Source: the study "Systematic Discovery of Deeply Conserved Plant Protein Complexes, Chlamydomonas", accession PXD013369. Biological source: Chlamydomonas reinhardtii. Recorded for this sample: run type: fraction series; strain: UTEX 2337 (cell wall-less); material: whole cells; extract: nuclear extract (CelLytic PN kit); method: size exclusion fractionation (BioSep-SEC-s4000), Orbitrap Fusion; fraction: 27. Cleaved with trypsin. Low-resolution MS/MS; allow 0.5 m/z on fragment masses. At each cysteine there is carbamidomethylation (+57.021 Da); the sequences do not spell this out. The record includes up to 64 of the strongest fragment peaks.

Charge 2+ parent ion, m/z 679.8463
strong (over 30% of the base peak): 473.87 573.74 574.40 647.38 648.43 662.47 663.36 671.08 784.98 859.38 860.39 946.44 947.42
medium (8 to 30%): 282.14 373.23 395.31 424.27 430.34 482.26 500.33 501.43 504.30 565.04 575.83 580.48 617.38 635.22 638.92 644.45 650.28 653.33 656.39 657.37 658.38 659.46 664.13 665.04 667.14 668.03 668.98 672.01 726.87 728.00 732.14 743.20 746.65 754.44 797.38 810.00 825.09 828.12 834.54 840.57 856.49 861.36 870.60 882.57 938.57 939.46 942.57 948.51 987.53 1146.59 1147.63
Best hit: LVSLSPNCNAAGR
Est. probability: 90%
PTMs: only the fixed ones
Calculated mass: 1357.6772 Da
Matched intensity: 44%
Bonds covered: 4 of 12
Observed mass: 1357.678 Da
Order taken from the database: L1-V2, S3-L4, P6-N7, C8-R13
Annotated peaks: b3-H2O (282.14), b4-H2O (395.31), y8++ (430.34), y9++ (473.87), b5-H2O (482.26), b5 (500.33), b5 M+1 (501.43), y11++ (573.74), y6 (648.43), precursor-H2O++ (671.08), y8 (859.38), y8 M+1 (860.39), y9 (946.44), y9 M+1 (947.42), y11 (1146.59), y11 M+1 (1147.63)